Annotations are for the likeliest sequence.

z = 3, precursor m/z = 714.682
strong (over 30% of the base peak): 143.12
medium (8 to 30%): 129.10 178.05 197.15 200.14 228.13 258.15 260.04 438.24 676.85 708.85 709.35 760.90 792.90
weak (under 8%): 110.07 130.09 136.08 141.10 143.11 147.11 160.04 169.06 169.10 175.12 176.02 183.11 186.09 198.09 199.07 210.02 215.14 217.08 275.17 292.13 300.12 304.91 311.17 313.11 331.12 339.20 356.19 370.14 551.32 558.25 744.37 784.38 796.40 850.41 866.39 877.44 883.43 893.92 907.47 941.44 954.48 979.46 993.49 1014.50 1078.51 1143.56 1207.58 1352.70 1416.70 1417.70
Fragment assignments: y1 +K at 147.11 | y2 +Q at 275.17 | y3 +Y at 438.24 | y4 +I at 551.32 | y7 +QM[Oxidation]D at 941.44 | y8 +H at 1078.51 | y11 +PLQ at 1416.70 | y11²⁺ at 708.85 | y12²⁺ +A at 744.37 | y13²⁺ +P at 792.90 | y14²⁺ +D at 850.41 | y15²⁺ +S at 893.92 | b2 +[Carbamidomethyl]-LG at 228.13 | b3 +Q at 356.19 | b5 +SD at 558.25 | y1-H2O at 129.10 | y1-NH3 at 130.09 | y2-NH3 at 258.15 | y7-CH4SO at 877.44 | y8-CH4SO at 1014.50 | y11-CH4SO at 1352.70 | y11-CH4SO²⁺ at 676.85 | y13-CH4SO²⁺ at 760.90 | y13-NH3²⁺ at 784.38 | a1 at 143.12 | a2 at 200.14 | PA-CO internal at 141.10 | PA internal at 169.10 | GQ internal at 186.09 | YQ internal at 292.13 | SDP internal at 300.12 | QSD-H2O internal at 313.11 | QSD internal at 331.12 | PLQ internal at 339.20 | Imm-H at 110.07 | Imm-Y at 136.08 | y11²⁺ M+1 at 709.35 | y11 M+1 at 1417.70
ID: [Carbamidomethyl]-LGQSDPAPLQHQM[Oxidation]DIYQK
Probability: 0.70
Alternatives: -

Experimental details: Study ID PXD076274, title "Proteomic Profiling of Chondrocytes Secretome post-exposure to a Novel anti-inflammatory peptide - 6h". Source species: Homo sapiens. Sample details: strain: SW1353. Cleavage enzyme: trypsin. Spectra were acquired on Q Exactive HF.